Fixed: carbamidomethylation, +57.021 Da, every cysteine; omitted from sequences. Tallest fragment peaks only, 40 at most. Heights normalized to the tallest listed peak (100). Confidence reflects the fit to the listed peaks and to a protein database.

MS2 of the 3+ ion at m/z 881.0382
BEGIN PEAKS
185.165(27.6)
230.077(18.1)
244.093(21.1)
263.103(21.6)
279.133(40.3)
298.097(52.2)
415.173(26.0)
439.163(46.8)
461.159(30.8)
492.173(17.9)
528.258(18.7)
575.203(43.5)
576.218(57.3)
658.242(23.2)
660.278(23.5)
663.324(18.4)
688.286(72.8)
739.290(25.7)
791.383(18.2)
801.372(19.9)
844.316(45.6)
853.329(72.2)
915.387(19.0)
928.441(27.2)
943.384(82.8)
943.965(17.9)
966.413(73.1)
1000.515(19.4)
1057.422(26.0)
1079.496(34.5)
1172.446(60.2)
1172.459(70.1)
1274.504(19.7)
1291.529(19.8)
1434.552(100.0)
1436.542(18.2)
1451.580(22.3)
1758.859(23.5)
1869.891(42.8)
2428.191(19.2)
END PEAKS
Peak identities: 279.133 y2, 439.163 y3, 576.218 y4, 739.290 y5, 853.329 y6, 966.413 y7, 1079.496 y8, 658.242 b5, 844.316 b6, 943.384 b7, 1057.422 b8, 1172.459 b9, 1434.552 b11, 915.387 a7, 230.077 internal ND, 244.093 internal DQ, 263.103 internal DF, 298.097 internal HC, 415.173 internal NYH, 461.159 internal YHC, 492.173 internal NDFD, 528.258 internal INYH, 575.203 internal NYHC
Match: CSWSHWVNDFDQLINYHCPY
ID confidence: very high
Theoretical neutral mass: 2640.0951 Da
Error: -0.9 ppm
Backbone bonds with an ion: 13 of 19
Specificity: one end was not made by the enzyme

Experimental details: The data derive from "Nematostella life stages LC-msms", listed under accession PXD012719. The specimen is from Nematostella vectensis. The protease used was trypsin. MS instrument: Q Exactive. Peaks come from MaxQuant's processed lists, in which most multiply charged fragments are given as 1+.